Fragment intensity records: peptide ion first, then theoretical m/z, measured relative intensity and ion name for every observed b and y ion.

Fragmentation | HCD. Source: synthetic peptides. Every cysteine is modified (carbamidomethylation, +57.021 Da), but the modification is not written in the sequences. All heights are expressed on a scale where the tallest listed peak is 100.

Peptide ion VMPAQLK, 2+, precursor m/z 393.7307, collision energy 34
147.11 17 (y1)
231.12 10 (b2)
260.20 18 (y2)
278.68 34 (y5^2)
388.26 13 (y3)
399.21 15 (b4)
459.29 48 (y4)
556.35 100 (y5)
687.39 3 (y6)

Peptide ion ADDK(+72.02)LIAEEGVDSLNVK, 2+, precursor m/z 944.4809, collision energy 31
147.11 31 (y1)
187.07 8 (b2)
246.18 19 (y2)
302.10 10 (b3)
360.22 24 (y3)
473.31 16 (y4)
502.21 90 (b4)
529.26 27 (b9^2)
560.34 26 (y5)
615.30 88 (b5)
675.37 24 (y6)
728.38 26 (b6)
774.44 8 (y7)
799.42 7 (b7)
831.46 27 (y8)
960.50 34 (y9)
1089.54 29 (y10)
1160.58 100 (y11)
1273.66 78 (y12)
1386.75 13 (y13)

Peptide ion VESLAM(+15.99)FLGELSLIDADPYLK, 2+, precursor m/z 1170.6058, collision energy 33
147.11 63 (y1)
229.12 5 (b2)
260.20 100 (y2)
316.15 45 (b3)
429.23 24 (b4)
500.27 5 (b5)
520.31 10 (y4)
907.46 4 (b8)
1406.72 2 (b13)

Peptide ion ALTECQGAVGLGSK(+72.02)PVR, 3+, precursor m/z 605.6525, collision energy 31
175.12 52 (y1)
185.13 11 (b2)
186.12 8 (y3^2)
274.19 3 (y2)
286.18 10 (b3)
286.18 10 (y4^2)
329.70 2 (y5^2)
358.21 22 (y6^2)
371.24 47 (y3)
414.75 3 (y7^2)
415.22 2 (b4)
443.26 6 (y8^2)
492.80 3 (y9^2)
571.36 19 (y4)
658.39 28 (y5)
703.31 1 (b6)
715.41 100 (y6)
760.33 1 (b7)
771.39 3 (b15^2)
828.49 8 (y7)
885.52 51 (y8)
984.58 12 (y9)
987.46 4 (b10)
1055.62 1 (y10)
1100.54 1 (b11)
1112.64 2 (y11)
1157.56 1 (b12)

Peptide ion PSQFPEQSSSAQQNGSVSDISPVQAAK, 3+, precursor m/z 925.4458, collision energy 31
147.11 48 (y1)
185.09 27 (b2)
218.15 18 (y2)
289.19 10 (y3)
313.15 57 (b3)
417.25 17 (y4)
460.22 62 (b4)
516.31 2 (y5)
557.27 12 (b5)
613.37 100 (y6)
686.31 19 (b6)
700.40 41 (y7)
813.48 11 (y8)
814.37 10 (b7)
901.41 40 (b8)
928.51 29 (y9)
988.44 2 (b9)
1015.54 64 (y10)
1045.01 2 (y21^2)
1114.61 23 (y11)
1146.51 38 (b11)
1201.64 15 (y12)
1258.66 22 (y13)
1274.56 11 (b12)
1372.71 2 (y14)
1660.72 3 (b16)

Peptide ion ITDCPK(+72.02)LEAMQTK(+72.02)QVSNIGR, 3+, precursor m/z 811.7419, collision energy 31
175.12 44 (y1)
215.14 35 (b2)
232.14 48 (y2)
323.19 1 (y6^2)
330.17 22 (b3)
345.22 14 (y3)
459.27 28 (y4)
487.27 7 (y8^2)
537.80 6 (y9^2)
546.30 100 (y5)
550.77 4 (b9^2)
601.83 5 (y10^2)
645.37 77 (y6)
702.87 3 (y12^2)
767.39 1 (y13^2)
773.43 74 (y7)
894.93 5 (b14^2)
972.51 3 (y16^2)
973.54 33 (y8)
1074.59 34 (y9)
1130.05 9 (b19^2)
1202.65 17 (y10)
1333.69 1 (y11)
1359.63 4 (b11)
1404.73 3 (y12)
1533.77 3 (y13)

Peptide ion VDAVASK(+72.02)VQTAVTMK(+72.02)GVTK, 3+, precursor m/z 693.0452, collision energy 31
147.11 100 (y1)
215.10 36 (b2)
248.16 23 (y2)
286.14 61 (b3)
347.23 5 (y3)
372.20 11 (b7^2)
385.21 13 (b4)
404.25 38 (y4)
418.73 12 (y7^2)
456.25 35 (b5)
536.29 9 (b10^2)
543.28 5 (b6)
604.37 10 (y5)
735.41 23 (y6)
743.39 18 (b7)
767.93 5 (y13^2)
836.45 55 (y7)
837.44 20 (b15^2)
842.46 7 (b8)
865.95 12 (b16^2)
915.49 2 (b17^2)
935.52 55 (y8)
970.52 15 (b9)
1006.56 12 (y9)
1107.61 34 (y10)
1142.61 18 (b11)
1235.67 15 (y11)

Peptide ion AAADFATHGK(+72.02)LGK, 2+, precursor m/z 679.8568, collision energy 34
143.08 100 (b2)
147.11 91 (y1)
204.13 62 (y2)
214.12 25 (b3)
317.22 42 (y3)
329.15 45 (b4)
406.73 11 (y7^2)
442.25 9 (y8^2)
476.21 18 (b5)
515.79 39 (y9^2)
517.33 12 (y4)
547.25 6 (b6)
573.30 35 (y10^2)
574.36 70 (y5)
608.82 46 (y11^2)
644.34 29 (y12^2)
711.41 75 (y6)
812.46 74 (y7)
842.38 8 (b9)
883.50 79 (y8)
1030.57 45 (y9)
1042.50 34 (b10)
1145.59 42 (y10)
1155.58 22 (b11)
1212.60 12 (b12)
1216.63 39 (y11)

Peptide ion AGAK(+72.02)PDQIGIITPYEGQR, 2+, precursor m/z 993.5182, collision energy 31
129.07 6 (b2)
175.12 13 (y1)
200.10 20 (b3)
303.18 3 (y2)
360.20 16 (y3)
400.22 37 (b4)
489.24 6 (y4)
497.27 6 (b5)
612.30 2 (b6)
652.30 12 (y5)
740.36 4 (b7)
749.36 67 (y6)
793.91 9 (y14^2)
850.41 45 (y7)
853.44 9 (b8)
893.97 4 (y15^2)
910.46 2 (b9)
929.49 1 (y16^2)
963.49 45 (y8)
1023.55 2 (b10)
1076.57 16 (y9)
1133.59 97 (y10)
1136.63 1 (b11)
1237.68 1 (b12)
1246.68 23 (y11)
1374.74 12 (y12)
1489.76 2 (y13)
1586.82 100 (y14)

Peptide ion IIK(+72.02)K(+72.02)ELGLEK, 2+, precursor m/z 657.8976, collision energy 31
147.11 37 (y1)
227.18 31 (b2)
276.16 12 (y2)
344.70 1 (y6^2)
378.73 2 (b5^2)
389.24 5 (y3)
427.29 28 (b3)
446.26 39 (y4)
463.78 2 (b7^2)
544.81 54 (y8^2)
559.34 30 (y5)
601.36 22 (y9^2)
627.41 3 (b4)
688.39 38 (y6)
756.45 5 (b5)
888.50 89 (y7)
926.56 3 (b7)
1088.62 100 (y8)
1168.68 1 (b9)
1201.70 12 (y9)

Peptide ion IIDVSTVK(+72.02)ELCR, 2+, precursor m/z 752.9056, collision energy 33
175.12 34 (y1)
227.18 49 (b2)
342.20 100 (b3)
441.27 8 (b4)
528.30 4 (b5)
629.35 9 (b6)
1064.54 6 (y8)
1391.72 4 (y11)

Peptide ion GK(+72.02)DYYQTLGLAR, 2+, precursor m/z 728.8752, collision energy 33
175.12 27 (y1)
246.16 13 (y2)
258.14 41 (b2)
359.24 6 (y3)
373.17 67 (b3)
416.26 33 (y4)
529.35 17 (y5)
536.24 8 (b4)
600.31 1 (y10^2)
630.39 39 (y6)
699.30 2 (b5)
758.45 54 (y7)
921.52 75 (y8)
1084.58 51 (y9)
1199.61 100 (y10)

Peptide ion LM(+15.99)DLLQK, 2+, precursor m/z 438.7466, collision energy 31
147.11 100 (y1)
261.13 46 (b2)
275.17 46 (y2)
376.15 43 (b3)
382.20 27 (y6^2)
388.26 28 (y3)
489.24 32 (b4)
501.34 19 (y4)
616.37 76 (y5)
763.40 64 (y6)

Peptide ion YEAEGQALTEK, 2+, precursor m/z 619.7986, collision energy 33
147.11 17 (y1)
276.16 6 (y2)
293.11 68 (b2)
364.15 15 (b3)
377.20 30 (y3)
490.29 17 (y4)
493.19 1 (b4)
538.27 1 (y10^2)
550.21 1 (b5)
561.32 21 (y5)
689.38 4 (y6)
746.40 49 (y7)
875.45 29 (y8)
946.48 100 (y9)
1075.53 21 (y10)